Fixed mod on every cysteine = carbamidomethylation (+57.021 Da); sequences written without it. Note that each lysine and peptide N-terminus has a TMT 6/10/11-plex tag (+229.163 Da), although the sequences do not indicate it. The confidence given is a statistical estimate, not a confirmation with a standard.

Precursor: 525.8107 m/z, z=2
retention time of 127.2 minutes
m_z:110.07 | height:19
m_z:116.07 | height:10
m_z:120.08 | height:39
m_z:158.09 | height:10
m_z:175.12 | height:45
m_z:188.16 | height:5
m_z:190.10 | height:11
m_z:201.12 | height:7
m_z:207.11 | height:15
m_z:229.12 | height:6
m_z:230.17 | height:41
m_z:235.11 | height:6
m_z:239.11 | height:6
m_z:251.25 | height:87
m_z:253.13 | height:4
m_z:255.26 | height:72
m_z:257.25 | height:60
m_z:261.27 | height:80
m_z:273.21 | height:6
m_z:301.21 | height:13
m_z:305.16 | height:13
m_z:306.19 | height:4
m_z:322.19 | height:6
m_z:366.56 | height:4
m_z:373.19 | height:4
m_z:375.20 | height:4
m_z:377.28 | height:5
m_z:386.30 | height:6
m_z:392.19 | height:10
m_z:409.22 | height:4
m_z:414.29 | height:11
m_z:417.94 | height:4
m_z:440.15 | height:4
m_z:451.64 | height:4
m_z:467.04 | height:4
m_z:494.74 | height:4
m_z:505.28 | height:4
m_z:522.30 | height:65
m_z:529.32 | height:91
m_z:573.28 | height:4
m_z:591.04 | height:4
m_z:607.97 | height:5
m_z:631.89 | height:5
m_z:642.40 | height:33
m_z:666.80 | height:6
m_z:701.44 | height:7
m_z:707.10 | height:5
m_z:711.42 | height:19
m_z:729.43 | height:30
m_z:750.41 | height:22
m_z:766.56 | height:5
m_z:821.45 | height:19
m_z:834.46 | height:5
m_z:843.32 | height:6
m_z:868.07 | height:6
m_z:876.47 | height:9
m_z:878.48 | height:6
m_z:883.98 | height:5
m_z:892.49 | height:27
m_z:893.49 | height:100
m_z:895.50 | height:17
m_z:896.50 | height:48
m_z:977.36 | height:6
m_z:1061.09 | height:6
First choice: ALDLSFR
Confidence: 0.98
Bond coverage: 6 of 6 | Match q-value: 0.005 | Organism: Mytilus galloprovincialis | Observed mass: 1049.607 Da | Residues whose order the peaks leave open: none
What each peak is:
529.32,b3+
522.30,y4+
175.12,y1+
230.17,intact tag
120.08,immonium F
642.40,b4+
729.43,b5+
750.41,y6+
711.42,b5-H2O+
301.21,b1+
305.16,y2-NH3+
414.29,b2+
392.19,y3-NH3+
158.09,y1-NH3+
701.44,a5+
386.30,a2+
273.21,a1+
322.19,y2+
505.28,y4-NH3+
409.22,y3+

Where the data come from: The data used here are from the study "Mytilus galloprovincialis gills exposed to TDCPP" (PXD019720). The sample was obtained from Mytilus galloprovincialis. Conditions of this sample: run type: fraction series; material: gills; mixed conditions: control, solvent control (acetone) and TDCPP 10 µg/L at 7 and 28 days; extract: high pH reversed-phase peptide fraction; fraction: fraction 6. The proteins had been digested by trypsin. Run on LTQ Orbitrap Elite.